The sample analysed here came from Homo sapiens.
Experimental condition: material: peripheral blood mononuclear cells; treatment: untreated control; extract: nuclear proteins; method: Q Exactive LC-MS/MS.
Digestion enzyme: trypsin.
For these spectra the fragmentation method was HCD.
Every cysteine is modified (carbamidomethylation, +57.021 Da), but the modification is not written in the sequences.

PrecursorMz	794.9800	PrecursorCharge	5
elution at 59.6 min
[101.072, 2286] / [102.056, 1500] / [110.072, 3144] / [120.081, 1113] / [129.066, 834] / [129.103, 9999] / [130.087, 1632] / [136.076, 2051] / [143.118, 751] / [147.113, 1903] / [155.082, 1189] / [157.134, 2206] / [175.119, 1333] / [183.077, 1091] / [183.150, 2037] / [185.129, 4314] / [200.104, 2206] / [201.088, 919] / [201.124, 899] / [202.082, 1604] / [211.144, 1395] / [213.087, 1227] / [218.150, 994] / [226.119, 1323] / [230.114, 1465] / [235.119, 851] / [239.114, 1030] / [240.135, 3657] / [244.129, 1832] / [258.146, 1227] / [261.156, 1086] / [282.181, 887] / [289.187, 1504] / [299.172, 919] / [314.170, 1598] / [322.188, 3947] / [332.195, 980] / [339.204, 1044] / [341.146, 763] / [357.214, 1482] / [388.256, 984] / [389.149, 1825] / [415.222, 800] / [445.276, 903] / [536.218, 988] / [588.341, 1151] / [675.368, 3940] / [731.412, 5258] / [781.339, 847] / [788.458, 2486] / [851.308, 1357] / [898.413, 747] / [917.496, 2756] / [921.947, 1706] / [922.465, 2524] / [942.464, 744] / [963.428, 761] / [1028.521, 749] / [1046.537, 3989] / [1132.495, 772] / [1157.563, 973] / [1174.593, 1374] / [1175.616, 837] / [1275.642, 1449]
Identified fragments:
mz,ion
147.113,y1
261.156,y2
332.195,y3
445.276,y4
963.428,y8
1028.521,y18^2
258.146,b2
357.214,b3
1157.563,b10
129.103,y1-H2O
130.087,y1-NH3
244.129,y2-NH3
240.135,b2-H2O
339.204,b3-H2O
102.056,a1
299.172,internal VAQ
314.170,internal LEA
101.072,imm Q
110.072,imm H
Likeliest peptide: EKVAQLEAQCQEPCKDTVQIHDITGKDCQDIANK picked at isotope +1 0.80; EKVAQLEAQCQ[Deamidated]EPCKDTVQIHDITGKDCQDIANK 0.05
Taxon: Homo sapiens; Measured neutral mass: 3969.864 Da (M+1 peak)